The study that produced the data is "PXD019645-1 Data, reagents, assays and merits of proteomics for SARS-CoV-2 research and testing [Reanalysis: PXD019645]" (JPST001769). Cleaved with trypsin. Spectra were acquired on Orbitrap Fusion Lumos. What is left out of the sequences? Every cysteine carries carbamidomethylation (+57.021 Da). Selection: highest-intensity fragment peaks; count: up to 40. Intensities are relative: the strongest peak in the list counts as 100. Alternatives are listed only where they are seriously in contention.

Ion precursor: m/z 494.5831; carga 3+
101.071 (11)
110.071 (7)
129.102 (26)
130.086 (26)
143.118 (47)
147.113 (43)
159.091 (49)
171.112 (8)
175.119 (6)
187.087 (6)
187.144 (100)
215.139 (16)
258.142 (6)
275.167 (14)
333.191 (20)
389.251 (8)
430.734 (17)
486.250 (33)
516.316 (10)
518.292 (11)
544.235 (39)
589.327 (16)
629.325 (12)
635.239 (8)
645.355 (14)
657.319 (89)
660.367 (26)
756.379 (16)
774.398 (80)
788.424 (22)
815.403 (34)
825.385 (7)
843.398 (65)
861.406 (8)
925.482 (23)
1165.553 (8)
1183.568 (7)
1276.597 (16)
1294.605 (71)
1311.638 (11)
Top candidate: GLQEEHQAAELTR
Certainty: 99%
Modified residues: none; Elemental formula: C61H100N20O23; Calculated mass: 1480.7270 Da; Error: +0.3 ppm; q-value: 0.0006; Measured neutral mass: 1480.727 Da; Stretches of unproven order: G1-L2, L11-T12
Interpreted peaks:
101.071 (11) <imm. Q>
110.071 (7) <imm. H>
129.102 (26) <none>
130.086 (26) <none>
143.118 (47) <a2>
147.113 (43) <none>
159.091 (49) <none>
171.112 (8) <b2>
175.119 (6) <y1>
187.087 (6) <none>
187.144 (100) <none>
215.139 (16) <none>
258.142 (6) <none>
275.167 (14) <none>
333.191 (20) <none>
389.251 (8) <y3>
430.734 (17) <none>
486.250 (33) <none>
516.316 (10) <none>
518.292 (11) <y4>
544.235 (39) <none>
589.327 (16) <y5>
629.325 (12) <none>
635.239 (8) <none>
645.355 (14) <none>
657.319 (89) <none>
660.367 (26) <y6>
756.379 (16) <none>
774.398 (80) <none>
788.424 (22) <y7>
815.403 (34) <none>
825.385 (7) <none>
843.398 (65) <none>
861.406 (8) <none>
925.482 (23) <y8>
1165.553 (8) <y10-H2O>
1183.568 (7) <y10>
1276.597 (16) <none>
1294.605 (71) <y11-NH3>
1311.638 (11) <none>